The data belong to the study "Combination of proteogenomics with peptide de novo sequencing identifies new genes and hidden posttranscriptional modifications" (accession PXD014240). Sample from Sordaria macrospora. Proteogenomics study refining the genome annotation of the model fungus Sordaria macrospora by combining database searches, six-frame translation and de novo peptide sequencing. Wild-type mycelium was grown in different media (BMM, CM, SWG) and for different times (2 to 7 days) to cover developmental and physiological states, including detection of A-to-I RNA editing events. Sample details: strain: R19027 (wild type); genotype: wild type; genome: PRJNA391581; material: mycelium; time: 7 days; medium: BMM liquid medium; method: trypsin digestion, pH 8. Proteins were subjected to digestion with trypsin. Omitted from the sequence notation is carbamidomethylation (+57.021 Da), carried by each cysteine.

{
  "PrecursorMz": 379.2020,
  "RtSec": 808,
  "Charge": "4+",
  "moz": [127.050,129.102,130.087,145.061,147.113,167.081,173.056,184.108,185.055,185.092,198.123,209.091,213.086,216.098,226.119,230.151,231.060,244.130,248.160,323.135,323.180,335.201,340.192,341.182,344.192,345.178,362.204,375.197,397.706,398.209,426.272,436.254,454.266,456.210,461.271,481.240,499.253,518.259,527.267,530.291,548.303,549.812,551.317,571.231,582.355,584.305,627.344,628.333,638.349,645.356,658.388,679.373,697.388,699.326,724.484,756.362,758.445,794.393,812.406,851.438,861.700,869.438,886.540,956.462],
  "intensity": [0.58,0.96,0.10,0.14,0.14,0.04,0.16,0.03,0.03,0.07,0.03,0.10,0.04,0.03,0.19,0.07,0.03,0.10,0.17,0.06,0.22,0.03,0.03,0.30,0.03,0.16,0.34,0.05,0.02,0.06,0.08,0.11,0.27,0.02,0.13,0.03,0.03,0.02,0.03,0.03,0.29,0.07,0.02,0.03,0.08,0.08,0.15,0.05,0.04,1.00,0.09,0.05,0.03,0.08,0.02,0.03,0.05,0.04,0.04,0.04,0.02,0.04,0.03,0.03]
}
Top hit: GDDKPDKLPSVNTK [confident]
Calculated mass: 1512.7784 Da
Precursor error: +0.3 ppm
Explained intensity: 74%
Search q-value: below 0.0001
Protein: Chitin synthase (SMACR_07828, A0A8S8ZTH5)
Taxon: Sordaria macrospora
Neutral mass: 1512.779 Da
Residues the ladder does not order: G1-D2, D3-K4, P5-D6
Explained peaks: 129.102 [y(1)-H2O]; 130.087 [y(1)-NH3]; 145.061 [a(2)]; 147.113 [y(1)]; 167.081 [internal PS-H2O]; 173.056 [b(2)]; 185.092 [internal PS]; 213.086 [internal PD]; 216.098 [internal NT]; 230.151 [y(2)-H2O]; 231.060 [internal DD]; 244.130 [internal DK]; 248.160 [y(2)]; 323.180 [y(6)++]; 341.182 [internal DKP]; 344.192 [y(3)-H2O]; 345.178 [y(3)-NH3]; 362.204 [y(3)]; 426.272 [internal KLPS]; 454.266 [internal PDKL]; 456.210 [internal DDKP]; 461.271 [y(4)]; 499.253 [internal PSVNT]; 518.259 [b(10)-H2O++]; 527.267 [b(10)++]; 530.291 [y(5)-H2O]; 548.303 [y(5)]; 549.812 [y(10)++]; 551.317 [internal PDKLP]; 627.344 [y(6)-H2O]; 628.333 [y(6)-NH3]; 638.349 [internal PDKLPS]; 645.356 [y(6)]; 756.362 [b(7)]; 758.445 [y(7)]; 851.438 [b(8)-H2O]; 869.438 [b(8)]; 886.540 [y(8)]